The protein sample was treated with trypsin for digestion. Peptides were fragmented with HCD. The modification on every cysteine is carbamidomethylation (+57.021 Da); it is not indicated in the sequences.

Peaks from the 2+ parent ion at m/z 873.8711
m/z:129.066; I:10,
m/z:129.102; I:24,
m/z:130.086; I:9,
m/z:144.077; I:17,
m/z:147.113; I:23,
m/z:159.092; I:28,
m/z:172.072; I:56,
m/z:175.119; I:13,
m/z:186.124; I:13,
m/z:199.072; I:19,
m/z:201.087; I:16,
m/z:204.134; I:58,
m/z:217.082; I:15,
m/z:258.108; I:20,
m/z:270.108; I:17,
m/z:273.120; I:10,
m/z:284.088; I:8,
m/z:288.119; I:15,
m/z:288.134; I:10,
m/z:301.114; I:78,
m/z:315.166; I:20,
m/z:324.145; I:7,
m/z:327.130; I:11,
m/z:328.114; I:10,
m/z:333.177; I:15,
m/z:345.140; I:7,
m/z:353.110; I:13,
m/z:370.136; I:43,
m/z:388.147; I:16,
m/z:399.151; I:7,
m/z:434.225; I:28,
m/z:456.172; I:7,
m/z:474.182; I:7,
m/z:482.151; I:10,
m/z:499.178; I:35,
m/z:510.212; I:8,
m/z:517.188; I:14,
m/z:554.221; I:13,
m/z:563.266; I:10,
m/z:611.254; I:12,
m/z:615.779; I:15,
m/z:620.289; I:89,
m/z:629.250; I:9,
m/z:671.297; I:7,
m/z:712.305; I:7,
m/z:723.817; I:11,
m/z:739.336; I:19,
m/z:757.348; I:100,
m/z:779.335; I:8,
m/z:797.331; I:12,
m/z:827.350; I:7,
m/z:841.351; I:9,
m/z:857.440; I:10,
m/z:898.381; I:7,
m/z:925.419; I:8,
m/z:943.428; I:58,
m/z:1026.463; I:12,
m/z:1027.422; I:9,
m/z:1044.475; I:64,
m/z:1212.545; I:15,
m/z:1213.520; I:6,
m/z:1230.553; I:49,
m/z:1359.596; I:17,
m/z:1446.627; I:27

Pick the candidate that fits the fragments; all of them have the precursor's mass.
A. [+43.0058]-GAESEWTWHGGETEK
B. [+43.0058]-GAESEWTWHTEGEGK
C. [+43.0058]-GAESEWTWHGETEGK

(C)

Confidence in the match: 99%
Explained peaks:
y1 147.113
y2 204.134
y3 333.177
y4 434.225
y5 563.266
y6 620.289
y7 757.348
y8 943.428
y9 1044.475
y10 1230.553
y10^2 615.779
y11 1359.596
y12 1446.627
y12^2 723.817
b2 172.072
b3 301.114
b4 388.147
b5 517.188
y1-H2O 129.102
y1-NH3 130.086
y2-H2O 186.124
y3-H2O 315.166
y7-H2O 739.336
y8-H2O 925.419
y9-H2O 1026.463
y10-H2O 1212.545
y10-NH3 1213.520
y11-H2O^2 671.297
y13-H2O^2 779.335
b4-H2O 370.136
b5-H2O 499.178
a2 144.077
a3 273.120
int(ES-H2O) 199.072
int(AE) 201.087
int(ES) 217.082
int(AES-H2O) 270.108
int(AES) 288.119
int(WT) 288.134
int(WH) 324.145
int(WHGE) 510.212
Imm-W 159.092